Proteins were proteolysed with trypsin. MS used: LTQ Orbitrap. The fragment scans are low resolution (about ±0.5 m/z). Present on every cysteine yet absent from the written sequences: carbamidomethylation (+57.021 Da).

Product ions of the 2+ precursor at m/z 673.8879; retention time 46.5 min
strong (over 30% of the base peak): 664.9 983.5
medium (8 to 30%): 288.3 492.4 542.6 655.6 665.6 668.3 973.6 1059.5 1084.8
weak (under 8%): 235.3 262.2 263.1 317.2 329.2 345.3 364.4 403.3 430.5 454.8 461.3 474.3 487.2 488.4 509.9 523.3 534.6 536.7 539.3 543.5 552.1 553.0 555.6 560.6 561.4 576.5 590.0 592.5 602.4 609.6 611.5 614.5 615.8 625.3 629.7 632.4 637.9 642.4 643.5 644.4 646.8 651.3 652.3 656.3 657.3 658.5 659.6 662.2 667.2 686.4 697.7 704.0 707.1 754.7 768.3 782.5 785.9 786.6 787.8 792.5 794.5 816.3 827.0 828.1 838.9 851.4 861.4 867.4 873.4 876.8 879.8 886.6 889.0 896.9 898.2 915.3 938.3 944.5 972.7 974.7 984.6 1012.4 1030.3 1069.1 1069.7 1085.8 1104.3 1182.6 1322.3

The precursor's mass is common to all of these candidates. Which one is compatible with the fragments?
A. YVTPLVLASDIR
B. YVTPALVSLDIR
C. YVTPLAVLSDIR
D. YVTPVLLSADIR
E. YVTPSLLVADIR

Best fit: D

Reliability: 99%
Assigned peaks:
288.3 y2
403.3 y3
474.3 y4
561.4 y5
886.6 y8
983.5 y9
492.4 y9(2+)
1084.8 y10
263.1 b2
364.4 b3
461.3 b4
560.6 b5
786.6 b7
944.5 b9
655.6 b6-H2O
235.3 a2
542.6 b5-H2O or y10(2+)
664.9 precursor-H2O(2+)
787.8 b7 13C
984.6 y9 13C
1085.8 y10 13C